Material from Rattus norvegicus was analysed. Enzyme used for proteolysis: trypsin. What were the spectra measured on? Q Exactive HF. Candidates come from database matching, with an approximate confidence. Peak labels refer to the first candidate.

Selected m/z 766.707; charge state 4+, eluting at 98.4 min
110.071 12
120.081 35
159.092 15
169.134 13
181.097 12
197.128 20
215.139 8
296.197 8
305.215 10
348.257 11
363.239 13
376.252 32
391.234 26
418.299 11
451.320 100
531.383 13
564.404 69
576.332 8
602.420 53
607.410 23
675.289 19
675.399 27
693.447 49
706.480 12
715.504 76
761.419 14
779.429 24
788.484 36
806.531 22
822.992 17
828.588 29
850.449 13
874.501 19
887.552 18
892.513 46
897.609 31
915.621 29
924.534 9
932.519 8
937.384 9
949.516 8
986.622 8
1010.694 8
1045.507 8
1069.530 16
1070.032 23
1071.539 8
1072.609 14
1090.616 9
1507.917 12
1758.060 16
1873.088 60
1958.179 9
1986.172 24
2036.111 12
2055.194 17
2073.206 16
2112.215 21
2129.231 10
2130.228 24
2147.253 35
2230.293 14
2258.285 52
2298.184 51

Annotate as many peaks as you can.
* 451.320 = y1
* 564.404 = y2
* 693.447 = y3
* 806.531 = y4
* 2036.111 = y16
* 418.299 = b1
* 531.383 = b2
* 602.420 = b3
* 715.504 = b4
* 828.588 = b5
* 915.621 = b6
* 1507.917 = b12
* 822.992 = b13 2+
* 1758.060 = b14
* 1873.088 = b15
* 1986.172 = b16
* 2073.206 = b17
* 2130.228 = b18
* 2258.285 = b19
* 897.609 = b6-H2O
* 1010.694 = b7-H2O
* 2055.194 = b17-H2O
* 2112.215 = b18-H2O
* 1958.179 = a16
* 2230.293 = a19
* 110.071 = H immonium
* 305.215 = intact tag

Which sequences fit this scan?
1. [TMTpro]-LLALLSLGEVGHHIDLSGQLELK[TMTpro]	almost certain, 99%

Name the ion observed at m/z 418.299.
Ion: b1. m/z: 418.299. Corresponds to the first residue (L), charge 1+.

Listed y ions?
y1, y2, y3, y4 and y16.

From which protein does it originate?
Cullin-associated NEDD8-dissociated protein 1 (Cand1, P97536), residues 836 to 858.

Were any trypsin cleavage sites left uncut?
No site was missed.